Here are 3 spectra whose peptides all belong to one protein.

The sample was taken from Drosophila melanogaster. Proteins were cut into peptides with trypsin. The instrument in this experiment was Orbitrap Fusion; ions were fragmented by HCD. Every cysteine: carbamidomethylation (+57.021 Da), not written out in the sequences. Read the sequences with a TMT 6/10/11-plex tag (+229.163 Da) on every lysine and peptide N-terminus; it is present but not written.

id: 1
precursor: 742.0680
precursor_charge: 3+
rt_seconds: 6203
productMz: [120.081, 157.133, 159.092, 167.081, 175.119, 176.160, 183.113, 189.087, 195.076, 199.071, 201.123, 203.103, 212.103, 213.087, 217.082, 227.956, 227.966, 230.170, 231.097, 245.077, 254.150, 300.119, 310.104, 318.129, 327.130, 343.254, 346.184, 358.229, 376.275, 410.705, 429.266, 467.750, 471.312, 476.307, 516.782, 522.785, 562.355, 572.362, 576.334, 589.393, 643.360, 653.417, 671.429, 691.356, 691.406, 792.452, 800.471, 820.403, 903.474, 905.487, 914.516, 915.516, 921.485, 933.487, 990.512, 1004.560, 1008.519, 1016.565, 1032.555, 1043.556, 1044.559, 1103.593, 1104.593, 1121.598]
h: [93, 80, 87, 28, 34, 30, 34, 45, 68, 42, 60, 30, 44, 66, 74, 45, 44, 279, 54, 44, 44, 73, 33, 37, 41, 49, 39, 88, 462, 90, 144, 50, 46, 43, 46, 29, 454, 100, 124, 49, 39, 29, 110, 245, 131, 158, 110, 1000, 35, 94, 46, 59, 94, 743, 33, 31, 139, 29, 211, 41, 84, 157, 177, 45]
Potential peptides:
1) QAFDELVAISETEWK, 0.99
Peak assignments:
m/z 376.275: y1 +K
m/z 562.355: y2 +W
m/z 792.452: y4 +TE
m/z 921.485: y5 +E
m/z 1008.519: y6 +S
m/z 1121.598: y7 +I
m/z 358.229: b1 +Q
m/z 429.266: b2 +A
m/z 576.334: b3 +F
m/z 691.356: b4 +D
m/z 820.403: b5 +E
m/z 933.487: b6 +L
m/z 1032.555: b7 +V
m/z 1103.593: b8 +A
m/z 903.474: y5-H2O
m/z 990.512: y6-H2O
m/z 905.487: a6
m/z 1004.560: a7
m/z 183.113: int. IS-H2O
m/z 189.087: int. SE-CO
m/z 199.071: int. SE-H2O
m/z 201.123: int. IS
m/z 203.103: int. ET-CO
m/z 213.087: int. ET-H2O
m/z 217.082: int. SE
m/z 231.097: int. ET
m/z 245.077: int. DE
m/z 300.119: int. SET-H2O
m/z 318.129: int. SET
m/z 120.081: imm(F)
m/z 159.092: imm(W)
m/z 230.170: intact tag
m/z 1104.593: b8 13C

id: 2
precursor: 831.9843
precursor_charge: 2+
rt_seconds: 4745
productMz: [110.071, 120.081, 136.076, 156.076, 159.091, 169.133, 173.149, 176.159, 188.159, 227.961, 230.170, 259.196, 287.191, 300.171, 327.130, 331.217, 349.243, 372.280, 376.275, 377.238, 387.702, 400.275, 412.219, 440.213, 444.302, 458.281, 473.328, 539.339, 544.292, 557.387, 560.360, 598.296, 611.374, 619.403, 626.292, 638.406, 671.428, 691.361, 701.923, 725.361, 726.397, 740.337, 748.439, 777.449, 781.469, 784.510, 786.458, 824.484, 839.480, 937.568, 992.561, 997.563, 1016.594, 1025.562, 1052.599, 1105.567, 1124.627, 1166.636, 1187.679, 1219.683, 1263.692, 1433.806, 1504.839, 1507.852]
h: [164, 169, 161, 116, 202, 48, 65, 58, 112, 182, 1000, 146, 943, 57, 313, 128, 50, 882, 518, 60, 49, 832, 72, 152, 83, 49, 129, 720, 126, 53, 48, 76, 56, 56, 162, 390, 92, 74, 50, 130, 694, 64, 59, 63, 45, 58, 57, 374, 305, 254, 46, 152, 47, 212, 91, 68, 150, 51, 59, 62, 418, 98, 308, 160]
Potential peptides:
1) GIPNDLWVYK, 0.99
Peak assignments:
m/z 376.275: y1 +K
m/z 539.339: y2 +Y
m/z 638.406: y3 +V
m/z 824.484: y4 +W
m/z 937.568: y5 +L
m/z 1052.599: y6 +D
m/z 1166.636: y7 +N
m/z 1263.692: y8 +P
m/z 287.191: b1 +G
m/z 400.275: b2 +I
m/z 611.374: b4 +PN
m/z 726.397: b5 +D
m/z 839.480: b6 +L
m/z 1025.562: b7 +W
m/z 1124.627: b8 +V
m/z 259.196: a1
m/z 372.280: a2
m/z 997.563: a7
m/z 300.171: int. LW
m/z 327.130: int. PND
m/z 440.213: int. IPND
m/z 626.292: int. PNDLW
m/z 725.361: int. PNDLWV
m/z 136.076: imm(Y)
m/z 159.091: imm(W)
m/z 230.170: intact tag

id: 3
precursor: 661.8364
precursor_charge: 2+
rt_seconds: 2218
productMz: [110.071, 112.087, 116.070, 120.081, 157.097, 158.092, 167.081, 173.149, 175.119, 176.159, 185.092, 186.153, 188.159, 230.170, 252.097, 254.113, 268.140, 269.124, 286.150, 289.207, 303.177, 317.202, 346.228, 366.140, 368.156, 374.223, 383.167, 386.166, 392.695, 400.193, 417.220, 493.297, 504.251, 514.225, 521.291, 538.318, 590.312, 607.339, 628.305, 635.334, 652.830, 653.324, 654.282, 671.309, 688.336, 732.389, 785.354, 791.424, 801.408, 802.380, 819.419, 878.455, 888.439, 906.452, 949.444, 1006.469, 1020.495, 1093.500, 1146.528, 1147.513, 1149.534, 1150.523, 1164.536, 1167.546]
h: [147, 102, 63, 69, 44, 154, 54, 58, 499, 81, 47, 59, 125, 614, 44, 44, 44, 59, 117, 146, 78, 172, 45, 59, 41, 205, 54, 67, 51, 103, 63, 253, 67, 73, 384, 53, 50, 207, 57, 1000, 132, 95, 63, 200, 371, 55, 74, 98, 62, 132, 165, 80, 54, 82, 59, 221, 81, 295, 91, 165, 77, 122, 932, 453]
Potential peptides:
1) SGFNPSSNQR, 0.99
Peak assignments:
m/z 175.119: y1 +R
m/z 303.177: y2 +Q
m/z 417.220: y3 +N
m/z 504.251: y4 +S
m/z 688.336: y6 +PS
m/z 802.380: y7 +N
m/z 949.444: y8 +F
m/z 1006.469: y9 +G
m/z 317.202: b1 +S
m/z 374.223: b2 +G
m/z 521.291: b3 +F
m/z 635.334: b4 +N
m/z 732.389: b5 +P
m/z 819.419: b6 +S
m/z 906.452: b7 +S
m/z 1020.495: b8 +N
m/z 158.092: y1-NH3
m/z 286.150: y2-NH3
m/z 400.193: y3-NH3
m/z 671.309: y6-NH3
m/z 785.354: y7-NH3
m/z 801.408: b6-H2O
m/z 888.439: b7-H2O
m/z 289.207: a1
m/z 346.228: a2
m/z 493.297: a3
m/z 607.339: a4
m/z 791.424: a6
m/z 878.455: a7
m/z 652.830: prec-H2O²⁺
m/z 653.324: prec-NH3²⁺
m/z 157.097: int. PS-CO
m/z 167.081: int. PS-H2O
m/z 185.092: int. PS
m/z 386.166: int. NPSS
m/z 514.225: int. PSSNQ
m/z 112.087: imm(R-NH3)
m/z 120.081: imm(F)
m/z 230.170: intact tag

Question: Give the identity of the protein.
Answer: LD23647p (Dmel\CG5787, Q9VK59).

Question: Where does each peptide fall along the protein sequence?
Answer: SGFNPSSNQR (112-121), GIPNDLWVYK (871-880), QAFDELVAISETEWK (926-940).

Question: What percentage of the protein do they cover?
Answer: 4% of the sequence (35 out of 950 residues).